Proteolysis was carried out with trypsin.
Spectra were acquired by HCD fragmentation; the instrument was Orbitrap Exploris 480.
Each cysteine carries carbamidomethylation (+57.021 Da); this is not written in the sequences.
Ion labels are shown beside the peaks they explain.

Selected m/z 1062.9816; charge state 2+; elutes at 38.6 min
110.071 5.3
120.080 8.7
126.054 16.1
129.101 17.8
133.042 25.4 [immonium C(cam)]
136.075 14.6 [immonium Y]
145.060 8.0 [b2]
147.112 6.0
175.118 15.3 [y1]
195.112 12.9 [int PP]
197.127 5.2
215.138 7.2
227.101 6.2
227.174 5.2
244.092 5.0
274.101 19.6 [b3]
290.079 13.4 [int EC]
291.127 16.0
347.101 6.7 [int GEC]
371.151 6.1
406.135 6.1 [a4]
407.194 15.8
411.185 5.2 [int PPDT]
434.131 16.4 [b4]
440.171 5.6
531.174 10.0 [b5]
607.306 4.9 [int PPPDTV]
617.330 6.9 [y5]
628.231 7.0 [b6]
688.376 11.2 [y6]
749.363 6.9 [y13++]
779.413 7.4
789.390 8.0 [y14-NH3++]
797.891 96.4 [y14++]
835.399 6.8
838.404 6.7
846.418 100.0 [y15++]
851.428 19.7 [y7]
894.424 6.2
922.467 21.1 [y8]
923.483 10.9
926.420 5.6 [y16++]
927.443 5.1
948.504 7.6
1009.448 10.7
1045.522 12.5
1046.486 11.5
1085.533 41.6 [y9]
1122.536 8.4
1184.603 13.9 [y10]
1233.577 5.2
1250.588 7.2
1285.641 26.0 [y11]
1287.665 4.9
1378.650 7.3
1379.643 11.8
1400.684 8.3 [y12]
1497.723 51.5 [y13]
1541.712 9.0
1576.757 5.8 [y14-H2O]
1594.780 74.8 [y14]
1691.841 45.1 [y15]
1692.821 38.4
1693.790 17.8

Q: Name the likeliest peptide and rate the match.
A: SGECPPPDTVYAYANSLQR
Match probability: 99%

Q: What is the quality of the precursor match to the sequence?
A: Error in ppm: -4.5 (calculated m/z 1062.9864).

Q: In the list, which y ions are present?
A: y1, y5, y6, y7, y8, y9, y10, y11, y12, y13, y14, y15 and y16.

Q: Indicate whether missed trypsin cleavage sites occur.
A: Missed sites: 0.

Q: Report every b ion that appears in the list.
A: b2, b3, b4, b5 and b6.